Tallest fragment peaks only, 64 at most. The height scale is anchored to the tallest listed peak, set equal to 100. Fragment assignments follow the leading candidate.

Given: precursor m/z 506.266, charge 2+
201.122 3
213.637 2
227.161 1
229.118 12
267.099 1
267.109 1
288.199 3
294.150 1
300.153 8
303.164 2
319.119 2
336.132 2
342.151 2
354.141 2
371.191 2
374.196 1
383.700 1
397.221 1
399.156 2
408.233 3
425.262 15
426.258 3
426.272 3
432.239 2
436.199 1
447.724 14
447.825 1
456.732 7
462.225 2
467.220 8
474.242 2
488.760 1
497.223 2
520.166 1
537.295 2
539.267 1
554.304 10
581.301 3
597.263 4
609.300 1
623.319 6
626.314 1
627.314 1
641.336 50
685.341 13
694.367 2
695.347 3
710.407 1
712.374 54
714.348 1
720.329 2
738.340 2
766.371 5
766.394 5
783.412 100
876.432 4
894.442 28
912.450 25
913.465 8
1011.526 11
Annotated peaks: 288.199 -> y2+, 425.262 -> y3+, 554.304 -> y4+, 641.336 -> y5+, 712.374 -> y6+, 783.412 -> y7+, 912.450 -> y8+, 456.732 -> y8++, 229.118 -> b2+, 300.153 -> b3+, 371.191 -> b4+, 408.233 -> y3-NH3+, 623.319 -> y5-H2O+, 694.367 -> y6-H2O+, 695.347 -> y6-NH3+, 766.394 -> y7-NH3+, 383.700 -> y7-NH3++, 894.442 -> y8-H2O+, 447.724 -> y8-H2O++, 201.122 -> a2+, 1011.526 -> parent+, 267.109 -> internal EH, 336.132 -> internal SEH-H2O, 354.141 -> internal SEH
Sequence: VEAASEHLR, probability 99%
Modified residues: none
Molecular formula: C42H70N14O15
Bond coverage: 7 of 8
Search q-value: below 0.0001
Source protein: Molybdopterin-synthase adenylyltransferase (moeB, A0A0H3CDC0)
Species: Caulobacter vibrioides
Order not fixed by the main ion series: L8-R9

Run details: Source organism: Caulobacter vibrioides NA1000. Sample details: strain: NA1000; material: whole cells. The peptides come from proteins digested with trypsin. MS instrument: timsTOF Pro.